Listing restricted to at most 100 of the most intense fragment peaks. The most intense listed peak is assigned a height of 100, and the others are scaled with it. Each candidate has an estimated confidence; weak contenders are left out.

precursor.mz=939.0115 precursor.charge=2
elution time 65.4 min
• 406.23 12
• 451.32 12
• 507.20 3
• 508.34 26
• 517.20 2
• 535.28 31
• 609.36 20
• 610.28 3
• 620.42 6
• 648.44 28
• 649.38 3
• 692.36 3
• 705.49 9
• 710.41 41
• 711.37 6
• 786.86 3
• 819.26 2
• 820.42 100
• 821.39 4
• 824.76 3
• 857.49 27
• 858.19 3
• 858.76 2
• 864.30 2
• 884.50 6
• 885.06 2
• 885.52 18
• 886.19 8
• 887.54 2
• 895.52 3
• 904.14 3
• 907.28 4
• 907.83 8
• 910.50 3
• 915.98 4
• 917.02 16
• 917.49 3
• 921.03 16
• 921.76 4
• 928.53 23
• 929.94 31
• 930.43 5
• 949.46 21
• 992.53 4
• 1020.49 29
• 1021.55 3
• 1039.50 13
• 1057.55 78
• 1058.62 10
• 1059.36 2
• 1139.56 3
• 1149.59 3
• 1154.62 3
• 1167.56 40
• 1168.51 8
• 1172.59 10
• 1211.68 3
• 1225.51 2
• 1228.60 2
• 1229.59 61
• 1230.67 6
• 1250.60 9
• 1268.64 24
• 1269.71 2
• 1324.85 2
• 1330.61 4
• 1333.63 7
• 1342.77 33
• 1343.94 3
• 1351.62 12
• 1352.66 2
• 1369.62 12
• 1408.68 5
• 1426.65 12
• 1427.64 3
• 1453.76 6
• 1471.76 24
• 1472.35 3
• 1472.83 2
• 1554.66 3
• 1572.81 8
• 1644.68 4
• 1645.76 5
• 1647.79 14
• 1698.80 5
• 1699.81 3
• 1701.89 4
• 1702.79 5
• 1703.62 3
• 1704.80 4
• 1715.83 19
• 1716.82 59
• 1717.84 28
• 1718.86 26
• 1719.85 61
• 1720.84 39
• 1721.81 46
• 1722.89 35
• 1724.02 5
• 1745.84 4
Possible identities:
#1 (tmtpro)-TEIGDEAFTTGK(tmtpro) - confident
Mods: a TMTpro tag on the N-terminus and a TMTpro tag on K12 | Precursor mass error: +0.5 ppm | Intensity explained: 61% | Backbone bonds with an ion: 11 of 11 | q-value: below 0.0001 | Protein match: Malate synthase (KY5_6603c, A0A291QIT9) | Taxon: Streptomyces formicae | Precursor neutral mass: 1876.008 Da | Residues whose order the peaks leave open: none
Peak identities: 406.23 b1; 451.32 y1; 507.20 a2; 508.34 y2; 517.20 b2-H2O; 535.28 b2; 609.36 y3; 610.28 y3+i; 620.42 a3; 648.44 b3; 649.38 b3+i; 692.36 y4-H2O; 705.49 b4; 710.41 y4; 711.37 y4+i; 820.42 b5; 821.39 b5+i; 857.49 y5; 910.50 y6-H2O; 928.53 y6; 929.94 p-H2O^2; 949.46 b6; 992.53 a7; 1020.49 b7; 1021.55 b7+i; 1039.50 y7-H2O; 1057.55 y7; 1058.62 y7+i; 1139.56 a8; 1149.59 b8-H2O; 1154.62 y8-H2O; 1167.56 b8; 1168.51 b8+i; 1172.59 y8; 1211.68 y9-H2O; 1229.59 y9; 1230.67 y9+i; 1250.60 b9-H2O; 1268.64 b9; 1269.71 b9+i; 1342.77 y10; 1343.94 y10+i; 1351.62 b10-H2O; 1352.66 b10-H2O+i; 1369.62 b10; 1408.68 b11-H2O; 1426.65 b11; 1427.64 b11+i; 1453.76 y11-H2O; 1471.76 y11

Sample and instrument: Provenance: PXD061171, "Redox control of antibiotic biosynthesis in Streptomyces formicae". Sample from Streptomyces formicae. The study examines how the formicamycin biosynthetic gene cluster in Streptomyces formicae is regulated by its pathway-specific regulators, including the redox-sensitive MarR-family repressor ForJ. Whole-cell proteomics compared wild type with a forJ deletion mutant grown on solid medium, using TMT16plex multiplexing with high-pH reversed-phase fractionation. Recorded for this sample: material: whole-cell biomass; medium: SFM agar; time: 5 days growth. enzyme=trypsin. The fragmentation method was CID, and the measurements were made on Orbitrap Eclipse. The fragment scans are low resolution (about ±0.5 m/z).